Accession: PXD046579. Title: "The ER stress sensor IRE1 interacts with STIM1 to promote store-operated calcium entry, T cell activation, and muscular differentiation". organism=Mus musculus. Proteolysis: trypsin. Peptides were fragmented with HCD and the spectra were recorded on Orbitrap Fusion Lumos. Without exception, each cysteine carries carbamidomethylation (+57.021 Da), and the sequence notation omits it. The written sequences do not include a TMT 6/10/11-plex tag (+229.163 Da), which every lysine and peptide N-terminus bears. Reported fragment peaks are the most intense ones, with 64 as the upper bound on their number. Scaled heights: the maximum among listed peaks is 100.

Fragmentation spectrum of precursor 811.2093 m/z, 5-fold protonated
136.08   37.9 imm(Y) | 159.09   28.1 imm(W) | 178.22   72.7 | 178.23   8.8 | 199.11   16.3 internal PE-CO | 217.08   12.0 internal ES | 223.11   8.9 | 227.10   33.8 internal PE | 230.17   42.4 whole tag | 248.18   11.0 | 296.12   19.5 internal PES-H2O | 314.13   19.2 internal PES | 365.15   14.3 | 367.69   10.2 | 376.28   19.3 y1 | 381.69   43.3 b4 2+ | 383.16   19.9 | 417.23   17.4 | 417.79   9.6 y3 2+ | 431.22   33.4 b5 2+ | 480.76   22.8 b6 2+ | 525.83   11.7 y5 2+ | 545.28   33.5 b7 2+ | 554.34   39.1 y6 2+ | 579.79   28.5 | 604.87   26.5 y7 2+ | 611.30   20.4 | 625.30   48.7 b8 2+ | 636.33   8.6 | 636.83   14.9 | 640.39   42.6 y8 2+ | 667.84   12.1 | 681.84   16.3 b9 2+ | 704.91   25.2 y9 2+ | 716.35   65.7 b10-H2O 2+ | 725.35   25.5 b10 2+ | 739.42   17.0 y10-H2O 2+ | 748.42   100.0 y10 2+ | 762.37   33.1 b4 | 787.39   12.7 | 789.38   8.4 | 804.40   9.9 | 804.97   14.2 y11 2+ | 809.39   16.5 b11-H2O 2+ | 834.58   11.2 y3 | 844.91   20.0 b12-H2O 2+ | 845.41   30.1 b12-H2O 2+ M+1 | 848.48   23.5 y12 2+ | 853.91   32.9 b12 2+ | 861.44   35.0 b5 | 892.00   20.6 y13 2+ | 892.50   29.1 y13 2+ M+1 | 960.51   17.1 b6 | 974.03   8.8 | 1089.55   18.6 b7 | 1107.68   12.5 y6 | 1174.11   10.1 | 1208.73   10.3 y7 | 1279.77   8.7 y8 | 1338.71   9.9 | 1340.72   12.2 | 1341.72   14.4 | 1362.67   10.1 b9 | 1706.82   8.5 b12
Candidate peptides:
1) EHEHVVECISWAPESSYSSISEATGSETKK	confident
Modifications: only the fixed ones
Chemical formula: C167[13C]12H278N41[15N]3O60S
Calculated monoisotopic mass: 4051.0089 Da
Intensity explained: 77%
Backbone bonds with an ion: 19 of 29
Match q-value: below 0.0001
Protein: Platelet-activating factor acetylhydrolase IB subunit beta (Pafah1b1, P63005)
Residues: 274-303
Order not shown by the fragments: E1-H4, W11-A12, P13-Y17, S26-E27, T28-K29